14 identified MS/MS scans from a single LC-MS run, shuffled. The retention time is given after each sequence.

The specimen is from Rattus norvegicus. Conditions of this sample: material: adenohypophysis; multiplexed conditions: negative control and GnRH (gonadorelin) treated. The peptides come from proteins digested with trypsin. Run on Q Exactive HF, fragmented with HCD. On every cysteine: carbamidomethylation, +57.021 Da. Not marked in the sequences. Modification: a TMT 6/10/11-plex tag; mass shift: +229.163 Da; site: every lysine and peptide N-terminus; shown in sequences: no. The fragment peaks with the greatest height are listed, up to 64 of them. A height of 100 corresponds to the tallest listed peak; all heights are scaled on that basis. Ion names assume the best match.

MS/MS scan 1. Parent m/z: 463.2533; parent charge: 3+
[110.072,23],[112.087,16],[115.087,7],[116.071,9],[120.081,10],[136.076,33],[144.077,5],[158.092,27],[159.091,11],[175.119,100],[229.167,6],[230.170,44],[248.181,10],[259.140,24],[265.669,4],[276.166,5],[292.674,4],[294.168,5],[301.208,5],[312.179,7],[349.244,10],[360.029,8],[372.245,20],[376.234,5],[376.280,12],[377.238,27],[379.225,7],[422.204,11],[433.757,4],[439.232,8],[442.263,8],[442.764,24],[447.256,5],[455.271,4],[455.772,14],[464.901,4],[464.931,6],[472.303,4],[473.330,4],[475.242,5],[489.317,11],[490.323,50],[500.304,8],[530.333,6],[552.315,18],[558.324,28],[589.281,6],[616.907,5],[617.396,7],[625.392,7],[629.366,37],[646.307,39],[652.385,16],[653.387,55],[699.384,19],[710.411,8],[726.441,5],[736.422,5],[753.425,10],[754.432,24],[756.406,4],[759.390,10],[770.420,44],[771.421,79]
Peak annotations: 175.119 -> y1 +R; 312.179 -> y2 +H; 475.242 -> y3 +Y; 589.281 -> y4 +N; 646.307 -> y5 +G; 759.390 -> y6 +L; 301.208 -> b1 +A; 372.245 -> b2 +A; 558.324 -> b3 +W; 629.366 -> b4 +A; 158.092 -> y1-17; 294.168 -> y2-18; 530.333 -> a3; 110.072 -> H immonium; 112.087 -> R-17 immonium; 136.076 -> Y immonium; 159.091 -> W immonium; 230.170 -> tag ion
Proposed peptide: AAWALGNYHR
Est. probability: 99%
RT: 31.0 min

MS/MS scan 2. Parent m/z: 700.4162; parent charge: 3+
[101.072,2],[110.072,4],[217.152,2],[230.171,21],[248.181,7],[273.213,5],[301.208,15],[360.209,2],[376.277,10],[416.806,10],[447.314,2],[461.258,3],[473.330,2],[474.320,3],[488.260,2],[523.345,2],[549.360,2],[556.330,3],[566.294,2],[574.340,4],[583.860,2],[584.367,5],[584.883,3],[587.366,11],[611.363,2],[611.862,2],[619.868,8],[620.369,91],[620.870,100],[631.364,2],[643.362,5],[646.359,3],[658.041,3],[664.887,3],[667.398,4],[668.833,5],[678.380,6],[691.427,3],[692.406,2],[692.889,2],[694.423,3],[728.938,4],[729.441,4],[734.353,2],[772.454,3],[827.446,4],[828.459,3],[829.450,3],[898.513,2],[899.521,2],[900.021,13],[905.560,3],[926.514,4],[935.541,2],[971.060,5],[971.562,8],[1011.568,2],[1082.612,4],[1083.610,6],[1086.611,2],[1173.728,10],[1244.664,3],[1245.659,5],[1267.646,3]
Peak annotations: 376.277 -> y1 +K; 416.806 -> y3(2+) +VK; 474.320 -> y4(2+) +D; 1173.728 -> y6 +PE; 587.366 -> y6(2+); 728.938 -> y9(2+) +PSV; 772.454 -> y10(2+) +S; 900.021 -> y13(2+) +PAS; 301.208 -> b1 +A; 556.330 -> b4 +PAS; 643.362 -> b5 +S; 827.446 -> b7 +PS; 926.514 -> b8 +V; 1267.646 -> b11 +PED; 273.213 -> a1; 230.171 -> tag ion; 729.441 -> y9(2+)+i
Proposed peptide: APASSPSVPEDVKK
Est. probability: 99%
RT: 28.2 min

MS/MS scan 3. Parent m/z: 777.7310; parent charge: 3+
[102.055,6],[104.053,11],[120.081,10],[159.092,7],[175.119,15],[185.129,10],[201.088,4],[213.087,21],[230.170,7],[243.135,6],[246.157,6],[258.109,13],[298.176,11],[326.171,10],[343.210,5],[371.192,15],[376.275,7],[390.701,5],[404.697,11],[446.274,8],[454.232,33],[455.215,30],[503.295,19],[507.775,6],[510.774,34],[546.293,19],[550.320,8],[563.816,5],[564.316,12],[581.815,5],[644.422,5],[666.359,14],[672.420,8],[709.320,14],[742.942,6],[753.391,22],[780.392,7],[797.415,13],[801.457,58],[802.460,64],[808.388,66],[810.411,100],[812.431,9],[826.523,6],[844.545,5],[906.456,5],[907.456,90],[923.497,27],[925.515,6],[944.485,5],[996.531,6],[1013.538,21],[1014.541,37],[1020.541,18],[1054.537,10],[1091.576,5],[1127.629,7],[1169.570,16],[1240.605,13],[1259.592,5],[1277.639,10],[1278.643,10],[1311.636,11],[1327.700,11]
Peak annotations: 175.119 -> y1 +R; 246.157 -> y2 +A; 446.274 -> y4 +SL; 503.295 -> y5 +G; 666.359 -> y6 +Y; 753.391 -> y7 +S; 810.411 -> y8 +G; 923.497 -> y9 +L; 1054.537 -> y10 +M; 1169.570 -> y11 +D; 1240.605 -> y12 +A; 1311.636 -> y13 +A; 709.320 -> b4; 808.388 -> b5 +V; 907.456 -> b6 +V; 1020.541 -> b7 +I; 1091.576 -> b8 +A; 1277.639 -> b10 +AD; 780.392 -> a5; 185.129 -> internal-IA; 258.109 -> internal-AAD; 371.192 -> internal-IAAD; 104.053 -> M immonium; 120.081 -> F immonium; 230.170 -> tag ion; 1278.643 -> b10+i
Proposed peptide: FDCGVVIAADMLGSYGSLAR
Est. probability: 99%
RT: 55.4 min

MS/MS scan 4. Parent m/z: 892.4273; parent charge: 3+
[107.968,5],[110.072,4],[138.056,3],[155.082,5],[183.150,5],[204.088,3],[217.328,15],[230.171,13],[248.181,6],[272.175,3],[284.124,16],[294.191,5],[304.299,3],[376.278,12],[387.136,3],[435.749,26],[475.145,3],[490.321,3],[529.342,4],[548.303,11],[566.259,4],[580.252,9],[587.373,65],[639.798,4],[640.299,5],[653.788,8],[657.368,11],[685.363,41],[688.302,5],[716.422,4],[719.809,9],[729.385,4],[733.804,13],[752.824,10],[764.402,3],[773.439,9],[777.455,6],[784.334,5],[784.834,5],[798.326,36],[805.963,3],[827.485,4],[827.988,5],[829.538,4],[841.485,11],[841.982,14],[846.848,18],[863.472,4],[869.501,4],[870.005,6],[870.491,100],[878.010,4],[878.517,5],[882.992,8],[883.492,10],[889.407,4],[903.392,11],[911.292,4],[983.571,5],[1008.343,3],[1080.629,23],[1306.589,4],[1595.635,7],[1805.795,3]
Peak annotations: 376.278 -> y1 +K; 490.321 -> y2 +N; 587.373 -> y3 +P; 294.191 -> y3(2+); 716.422 -> y4 +E; 773.439 -> y5 +G; 870.491 -> y6 +P; 435.749 -> y6(2+); 983.571 -> y7 +L; 1080.629 -> y8 +P; 548.303 -> b3 +GFN; 685.363 -> b4 +H; 580.252 -> b8(2+); 1306.589 -> b9 +F; 653.788 -> b9(2+); 733.804 -> b10(2+) +C; 1595.635 -> b11 +E; 798.326 -> b11(2+); 846.848 -> b12(2+) +P; 1805.795 -> b13 +L; 903.392 -> b13(2+); 764.402 -> b5-18; 657.368 -> a4; 155.082 -> internal-PG; 284.124 -> internal-PGE; 387.136 -> internal-CEP; 475.145 -> internal-PCGC; 110.072 -> H immonium; 230.171 -> tag ion
Proposed peptide: GFNHPCGCFCEPLPGEPNK
Est. probability: 99%
RT: 36.4 min

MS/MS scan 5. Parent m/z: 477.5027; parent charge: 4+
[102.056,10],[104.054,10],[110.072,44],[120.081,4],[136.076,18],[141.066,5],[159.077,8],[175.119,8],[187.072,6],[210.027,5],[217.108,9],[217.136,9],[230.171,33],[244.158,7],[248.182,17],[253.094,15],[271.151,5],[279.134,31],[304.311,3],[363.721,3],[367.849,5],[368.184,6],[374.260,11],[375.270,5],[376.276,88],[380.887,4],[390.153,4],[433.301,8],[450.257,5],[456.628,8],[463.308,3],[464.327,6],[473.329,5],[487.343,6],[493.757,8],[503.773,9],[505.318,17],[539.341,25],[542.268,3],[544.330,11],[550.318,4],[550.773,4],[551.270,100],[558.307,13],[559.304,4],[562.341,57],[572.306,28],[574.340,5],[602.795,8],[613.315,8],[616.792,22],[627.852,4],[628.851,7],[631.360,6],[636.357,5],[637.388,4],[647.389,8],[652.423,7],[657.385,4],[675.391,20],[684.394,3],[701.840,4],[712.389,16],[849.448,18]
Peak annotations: 376.276 -> y1 +K; 505.318 -> y2 +E; 562.341 -> y3 +G; 450.257 -> b2 +GY; 613.315 -> b3 +Y; 712.389 -> b4 +V; 849.448 -> b5 +H; 493.757 -> b6(2+) +H; 551.270 -> b7(2+) +D; 367.849 -> b7(3+); 616.792 -> b8(2+) +M; 701.840 -> b10(2+) +LG; 244.158 -> y2-18(2+); 544.330 -> y3-18; 542.268 -> b7-18(2+); 684.394 -> a4; 159.077 -> internal-GE-28; 187.072 -> internal-GE; 253.094 -> internal-HD; 390.153 -> internal-HHD; 102.056 -> E immonium; 104.054 -> M immonium; 110.072 -> H immonium; 136.076 -> Y immonium; 230.171 -> tag ion; 368.184 -> b7(3+)+i
Proposed peptide: GYYVHHDMLGEK
Est. probability: 99%
RT: 26.7 min

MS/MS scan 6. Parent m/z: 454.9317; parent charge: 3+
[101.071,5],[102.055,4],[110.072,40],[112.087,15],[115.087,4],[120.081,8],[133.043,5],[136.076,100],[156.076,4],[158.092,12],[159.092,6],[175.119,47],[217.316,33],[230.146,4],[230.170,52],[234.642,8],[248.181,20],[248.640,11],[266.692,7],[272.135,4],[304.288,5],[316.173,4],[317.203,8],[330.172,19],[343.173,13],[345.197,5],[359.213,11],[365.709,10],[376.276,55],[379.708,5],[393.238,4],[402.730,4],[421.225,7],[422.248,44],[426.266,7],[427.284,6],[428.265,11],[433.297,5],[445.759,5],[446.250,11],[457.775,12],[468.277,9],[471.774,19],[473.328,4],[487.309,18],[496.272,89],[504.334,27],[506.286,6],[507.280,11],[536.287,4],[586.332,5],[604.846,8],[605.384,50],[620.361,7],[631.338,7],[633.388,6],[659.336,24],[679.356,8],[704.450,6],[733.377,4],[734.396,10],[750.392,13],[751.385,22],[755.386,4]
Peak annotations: 376.276 -> y1 +K; 504.334 -> y2 +Q; 605.384 -> y3 +T; 704.450 -> y4 +V; 359.213 -> b1 +E; 496.272 -> b2 +H; 248.640 -> b2(2+); 659.336 -> b3 +Y; 330.172 -> b3(2+); 379.708 -> b4(2+) +V; 487.309 -> y2-17; 421.225 -> b5-18(2+); 468.277 -> a2; 631.338 -> a3; 101.071 -> Q immonium; 102.055 -> E immonium; 110.072 -> H immonium; 136.076 -> Y immonium; 230.170 -> tag ion
Proposed peptide: EHYVTQK
Est. probability: 99%
RT: 15.1 min

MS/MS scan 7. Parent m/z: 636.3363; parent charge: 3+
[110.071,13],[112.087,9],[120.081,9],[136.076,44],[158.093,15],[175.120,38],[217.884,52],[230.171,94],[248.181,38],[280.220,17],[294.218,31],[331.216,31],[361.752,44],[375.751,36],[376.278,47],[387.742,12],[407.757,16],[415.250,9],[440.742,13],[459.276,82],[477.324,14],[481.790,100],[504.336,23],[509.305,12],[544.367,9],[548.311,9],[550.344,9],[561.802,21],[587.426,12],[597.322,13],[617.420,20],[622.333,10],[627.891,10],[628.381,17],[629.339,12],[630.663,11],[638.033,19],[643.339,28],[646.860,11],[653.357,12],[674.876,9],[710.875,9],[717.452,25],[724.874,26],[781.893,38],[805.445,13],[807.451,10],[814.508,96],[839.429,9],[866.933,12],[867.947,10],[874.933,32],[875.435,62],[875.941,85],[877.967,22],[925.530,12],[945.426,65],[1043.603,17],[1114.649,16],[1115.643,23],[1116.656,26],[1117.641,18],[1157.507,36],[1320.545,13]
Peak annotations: 175.120 -> y1 +R; 459.276 -> y4 +NLG; 622.333 -> y5 +Y; 945.426 -> y7 +CY; 1157.507 -> y9 +PD; 587.426 -> b1 +K; 294.218 -> b1(2+); 375.751 -> b2(2+) +Y; 481.790 -> b4(2+) +PD; 561.802 -> b5(2+) +C; 643.339 -> b6(2+) +Y; 724.874 -> b7(2+) +Y; 781.893 -> b8(2+) +N; 866.933 -> b10(2+) +LG; 158.093 -> y1-17; 630.663 -> precursor-17(3+); 112.087 -> R-17 immonium; 136.076 -> Y immonium; 230.171 -> tag ion
Proposed peptide: KYPDCYYNLGR
Est. probability: 99%
RT: 31.3 min

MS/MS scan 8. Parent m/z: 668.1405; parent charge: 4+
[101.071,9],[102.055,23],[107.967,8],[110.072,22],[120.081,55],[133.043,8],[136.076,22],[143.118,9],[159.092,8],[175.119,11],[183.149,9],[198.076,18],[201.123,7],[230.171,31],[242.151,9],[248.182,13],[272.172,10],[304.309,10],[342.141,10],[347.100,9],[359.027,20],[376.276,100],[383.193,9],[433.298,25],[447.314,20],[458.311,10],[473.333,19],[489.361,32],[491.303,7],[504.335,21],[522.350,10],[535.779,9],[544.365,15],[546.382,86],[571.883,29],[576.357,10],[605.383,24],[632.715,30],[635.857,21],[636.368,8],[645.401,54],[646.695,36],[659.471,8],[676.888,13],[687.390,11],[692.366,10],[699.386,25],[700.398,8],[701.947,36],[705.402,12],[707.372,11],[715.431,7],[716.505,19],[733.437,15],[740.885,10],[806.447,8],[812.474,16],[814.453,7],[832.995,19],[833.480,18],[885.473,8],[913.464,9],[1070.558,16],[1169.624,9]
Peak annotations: 376.276 -> y1 +K; 489.361 -> y2 +L; 546.382 -> y3 +G; 659.471 -> y4 +L; 522.350 -> b5(2+); 571.883 -> b6(2+) +V; 645.401 -> b7(2+) +M(ox); 701.947 -> b8(2+) +I; 832.995 -> b10(2+) +FD; 347.100 -> internal-CEG; 102.055 -> E immonium; 120.081 -> F immonium; 133.043 -> C(cam) immonium; 230.171 -> tag ion
Proposed peptide: KIETIVM(ox)IFDCEGLGLK
Est. probability: 99%
RT: 54.1 min

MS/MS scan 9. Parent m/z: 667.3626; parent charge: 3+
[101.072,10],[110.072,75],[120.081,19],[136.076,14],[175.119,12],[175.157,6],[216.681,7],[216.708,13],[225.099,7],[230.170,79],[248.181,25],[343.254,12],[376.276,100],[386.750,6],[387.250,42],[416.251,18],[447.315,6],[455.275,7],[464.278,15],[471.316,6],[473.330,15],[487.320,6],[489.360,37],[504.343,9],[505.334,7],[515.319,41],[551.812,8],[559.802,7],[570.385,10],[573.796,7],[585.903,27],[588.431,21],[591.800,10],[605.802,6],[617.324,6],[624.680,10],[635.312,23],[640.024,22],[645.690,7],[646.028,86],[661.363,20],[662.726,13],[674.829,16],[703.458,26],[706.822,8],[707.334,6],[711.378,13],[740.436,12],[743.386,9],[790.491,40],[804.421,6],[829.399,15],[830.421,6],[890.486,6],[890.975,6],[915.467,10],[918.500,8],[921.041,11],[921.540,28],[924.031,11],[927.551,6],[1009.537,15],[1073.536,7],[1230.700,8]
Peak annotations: 376.276 -> y1 +K; 489.360 -> y2 +L; 588.431 -> y3 +V; 703.458 -> y4 +D; 790.491 -> y5 +S; 927.551 -> y6 +H; 464.278 -> y6(2+); 743.386 -> y11(2+); 416.251 -> b1 +W; 515.319 -> b2 +V; 740.436 -> b4 +PQ; 1073.536 -> b7 +M(ox)AD; 605.802 -> b8(2+) +H; 706.822 -> b10(2+) +SD; 455.275 -> y6-18(2+); 1009.537 -> b7-64; 487.320 -> a2; 646.028 -> precursor-64(3+); 661.363 -> precursor-18(3+); 101.072 -> Q immonium; 110.072 -> H immonium; 230.170 -> tag ion
Proposed peptide: WVPQM(ox)ADHSDVLK
Est. probability: 99%
RT: 36.2 min

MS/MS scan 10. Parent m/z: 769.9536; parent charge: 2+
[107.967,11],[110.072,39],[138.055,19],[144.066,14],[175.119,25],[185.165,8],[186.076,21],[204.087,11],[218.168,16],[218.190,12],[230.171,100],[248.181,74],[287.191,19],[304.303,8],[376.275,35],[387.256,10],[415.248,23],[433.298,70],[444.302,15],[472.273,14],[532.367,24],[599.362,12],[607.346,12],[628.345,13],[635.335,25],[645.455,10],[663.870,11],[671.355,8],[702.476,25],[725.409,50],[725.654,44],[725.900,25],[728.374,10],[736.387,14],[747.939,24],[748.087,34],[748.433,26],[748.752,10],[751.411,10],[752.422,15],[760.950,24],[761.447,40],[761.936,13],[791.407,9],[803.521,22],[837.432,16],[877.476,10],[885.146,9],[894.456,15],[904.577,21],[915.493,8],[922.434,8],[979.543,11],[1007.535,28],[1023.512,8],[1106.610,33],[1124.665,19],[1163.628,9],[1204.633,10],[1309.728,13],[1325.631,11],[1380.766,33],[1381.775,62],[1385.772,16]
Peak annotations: 376.275 -> y1 +K; 433.298 -> y2 +G; 532.367 -> y3 +V; 645.455 -> y4 +L; 702.476 -> y5 +G; 803.521 -> y6 +T; 904.577 -> y7 +T; 1124.665 -> y9 +GY; 287.191 -> b1 +G; 415.248 -> b2 +Q; 472.273 -> b3 +G; 635.335 -> b4 +Y; 736.387 -> b5 +T; 837.432 -> b6 +T; 894.456 -> b7 +G; 1007.535 -> b8 +L; 1106.610 -> b9 +V; 1163.628 -> b10 +G; 387.256 -> a2; 607.346 -> a4; 979.543 -> a8; 760.950 -> precursor-18(2+); 761.447 -> precursor-17(2+); 230.171 -> tag ion
Proposed peptide: GQGYTTGLVGK
Est. probability: 99%
RT: 31.4 min

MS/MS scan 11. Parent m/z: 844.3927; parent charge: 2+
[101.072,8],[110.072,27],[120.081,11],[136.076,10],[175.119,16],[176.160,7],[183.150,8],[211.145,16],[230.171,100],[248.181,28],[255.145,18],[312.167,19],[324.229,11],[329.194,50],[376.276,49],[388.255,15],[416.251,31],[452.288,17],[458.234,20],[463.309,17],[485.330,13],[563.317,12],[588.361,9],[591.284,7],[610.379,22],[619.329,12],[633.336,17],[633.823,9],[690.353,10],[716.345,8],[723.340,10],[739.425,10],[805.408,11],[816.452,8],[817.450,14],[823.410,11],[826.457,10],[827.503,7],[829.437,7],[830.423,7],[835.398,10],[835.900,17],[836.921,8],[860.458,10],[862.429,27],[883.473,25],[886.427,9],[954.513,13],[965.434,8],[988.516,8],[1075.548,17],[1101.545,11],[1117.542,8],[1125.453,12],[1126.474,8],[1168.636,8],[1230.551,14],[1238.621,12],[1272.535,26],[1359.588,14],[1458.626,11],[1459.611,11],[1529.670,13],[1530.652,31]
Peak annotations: 175.119 -> y1 +R; 329.194 -> y3 +GP; 458.234 -> y4 +E; 965.434 -> y8; 1125.453 -> y9 +C; 1272.535 -> y10 +F; 416.251 -> b1 +W; 563.317 -> b2 +F; 723.340 -> b3 +C; 886.427 -> b4 +Y; 1230.551 -> b7 +SQE; 1359.588 -> b8 +E; 255.145 -> y2-17; 312.167 -> y3-17; 388.255 -> a1; 835.398 -> precursor-18(2+); 101.072 -> Q immonium; 120.081 -> F immonium; 136.076 -> Y immonium; 230.171 -> tag ion; 835.900 -> precursor-18(2+)+i
Proposed peptide: WFCYSQEEGPR
Est. probability: 99%
RT: 39.7 min

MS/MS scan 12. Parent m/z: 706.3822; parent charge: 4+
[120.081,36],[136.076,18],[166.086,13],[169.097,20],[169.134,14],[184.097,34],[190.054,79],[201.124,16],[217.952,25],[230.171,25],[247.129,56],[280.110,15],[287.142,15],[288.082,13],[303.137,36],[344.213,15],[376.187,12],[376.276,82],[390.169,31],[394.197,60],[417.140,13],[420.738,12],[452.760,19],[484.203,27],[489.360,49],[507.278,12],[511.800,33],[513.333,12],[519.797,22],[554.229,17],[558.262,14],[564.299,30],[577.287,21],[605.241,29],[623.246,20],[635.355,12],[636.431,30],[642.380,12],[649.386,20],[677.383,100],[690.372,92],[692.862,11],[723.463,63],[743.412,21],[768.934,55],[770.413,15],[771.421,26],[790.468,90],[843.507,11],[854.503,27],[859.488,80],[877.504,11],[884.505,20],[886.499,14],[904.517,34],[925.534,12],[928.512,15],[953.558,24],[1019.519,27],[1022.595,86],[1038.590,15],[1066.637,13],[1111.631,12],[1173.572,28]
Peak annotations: 376.276 -> y1 +K; 513.333 -> y2 +H; 642.380 -> y3 +E; 771.421 -> y4 +E; 884.505 -> y5 +L; 1111.631 -> y7 +NL; 768.934 -> y11(2+); 577.287 -> b3 +MES; 690.372 -> b4 +L; 886.499 -> b6 +PV; 1173.572 -> b9 +GDD; 230.171 -> tag ion
Proposed peptide: MESLPVGDDLPSLQNLLEEHK
Est. probability: 99%
RT: 51.2 min

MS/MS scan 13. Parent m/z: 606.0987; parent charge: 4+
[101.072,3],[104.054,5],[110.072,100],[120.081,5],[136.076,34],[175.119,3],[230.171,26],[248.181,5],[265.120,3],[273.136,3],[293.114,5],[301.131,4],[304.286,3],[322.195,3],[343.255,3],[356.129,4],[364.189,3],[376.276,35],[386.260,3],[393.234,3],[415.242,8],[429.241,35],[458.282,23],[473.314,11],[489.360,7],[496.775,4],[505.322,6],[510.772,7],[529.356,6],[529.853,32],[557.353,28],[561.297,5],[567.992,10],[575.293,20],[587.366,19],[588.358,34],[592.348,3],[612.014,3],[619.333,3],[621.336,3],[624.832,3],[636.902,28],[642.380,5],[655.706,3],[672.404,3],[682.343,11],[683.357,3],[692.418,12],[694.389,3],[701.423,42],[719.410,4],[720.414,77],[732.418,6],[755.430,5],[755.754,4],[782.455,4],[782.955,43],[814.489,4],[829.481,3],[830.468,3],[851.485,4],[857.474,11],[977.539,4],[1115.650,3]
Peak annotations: 376.276 -> y1 +K; 588.358 -> y3 +PD; 473.314 -> y4(2+) +K; 529.853 -> y5(2+) +I; 587.366 -> y6(2+) +D; 636.902 -> y7(2+) +V; 701.423 -> y8(2+) +E; 782.955 -> y9(2+) +Y; 851.485 -> y10(2+) +H; 567.992 -> y10(3+); 343.255 -> b1 +I; 458.282 -> b2 +D; 557.353 -> b3 +V; 720.414 -> b4 +Y; 857.474 -> b5 +H; 429.241 -> b5(2+); 510.772 -> b6(2+) +Y; 575.293 -> b7(2+) +E; 624.832 -> b8(2+) +V; 682.343 -> b9(2+) +D; 612.014 -> b11(3+) +IK; 692.418 -> y8-18(2+); 529.356 -> a3; 829.481 -> a5; 265.120 -> internal-YE-28; 273.136 -> internal-YH-28; 293.114 -> internal-YE; 301.131 -> internal-YH; 110.072 -> H immonium; 136.076 -> Y immonium; 230.171 -> tag ion
Proposed peptide: IDVYHYEVDIKPDK
Est. probability: 99%
RT: 42.5 min

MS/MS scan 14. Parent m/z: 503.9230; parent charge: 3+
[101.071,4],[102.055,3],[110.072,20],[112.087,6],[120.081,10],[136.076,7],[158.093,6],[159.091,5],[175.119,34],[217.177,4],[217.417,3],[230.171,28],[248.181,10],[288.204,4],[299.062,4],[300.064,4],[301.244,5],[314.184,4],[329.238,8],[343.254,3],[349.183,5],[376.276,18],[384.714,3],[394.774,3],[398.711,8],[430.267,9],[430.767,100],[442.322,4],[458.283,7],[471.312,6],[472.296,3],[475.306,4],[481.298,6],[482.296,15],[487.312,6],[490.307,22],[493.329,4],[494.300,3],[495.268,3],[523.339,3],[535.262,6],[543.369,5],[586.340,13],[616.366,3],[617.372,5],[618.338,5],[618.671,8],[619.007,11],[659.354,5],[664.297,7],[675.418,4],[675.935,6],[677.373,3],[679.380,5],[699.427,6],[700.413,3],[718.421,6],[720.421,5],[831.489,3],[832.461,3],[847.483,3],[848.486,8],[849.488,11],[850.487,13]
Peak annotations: 175.119 -> y1 +R; 349.183 -> y3 +SS; 535.262 -> y4 +W; 329.238 -> b1 +V; 458.283 -> b2 +E; 586.340 -> b3 +Q; 699.427 -> b4 +L; 158.093 -> y1-17; 301.244 -> a1; 101.071 -> Q immonium; 102.055 -> E immonium; 112.087 -> R-17 immonium; 159.091 -> W immonium; 230.171 -> tag ion
Proposed peptide: VEQLM(ox)EWSSR
Est. probability: 99%
RT: 36.5 min